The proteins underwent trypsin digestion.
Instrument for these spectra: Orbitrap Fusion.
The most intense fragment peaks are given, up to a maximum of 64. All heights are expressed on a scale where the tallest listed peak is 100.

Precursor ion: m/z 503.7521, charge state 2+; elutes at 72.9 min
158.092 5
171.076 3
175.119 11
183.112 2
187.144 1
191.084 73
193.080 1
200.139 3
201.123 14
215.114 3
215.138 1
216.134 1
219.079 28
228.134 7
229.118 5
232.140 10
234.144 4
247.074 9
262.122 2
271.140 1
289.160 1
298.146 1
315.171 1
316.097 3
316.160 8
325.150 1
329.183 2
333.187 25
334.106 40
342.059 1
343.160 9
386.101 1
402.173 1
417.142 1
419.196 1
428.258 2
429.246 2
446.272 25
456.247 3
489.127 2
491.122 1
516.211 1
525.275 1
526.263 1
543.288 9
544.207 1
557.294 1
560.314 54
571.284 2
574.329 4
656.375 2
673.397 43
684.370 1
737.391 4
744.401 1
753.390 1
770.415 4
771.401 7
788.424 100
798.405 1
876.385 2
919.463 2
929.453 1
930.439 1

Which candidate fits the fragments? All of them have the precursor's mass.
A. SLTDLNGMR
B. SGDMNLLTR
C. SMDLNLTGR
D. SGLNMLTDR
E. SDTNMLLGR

(C)

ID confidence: 99%
Annotation:
y1-NH3 158.092
y1 175.119
internal LT-CO 187.144
a2 191.084
internal LN-CO 200.139
internal DL-CO 201.123
y2-NH3 215.114
internal LT 215.138
b2 219.079
internal LN 228.134
internal DL 229.118
y2 232.140
internal MD 247.074
b3-H2O 316.097
y3-NH3 316.160
internal NLT 329.183
y3 333.187
b3 334.106
internal DLN 343.160
y4-H2O 428.258
y4-NH3 429.246
y4 446.272
internal DLNL 456.247
y5-NH3 543.288
b5-NH3 544.207
y5 560.314
y6-NH3 656.375
y6 673.397
y7-H2O 770.415
y7-NH3 771.401
y7 788.424
y8 919.463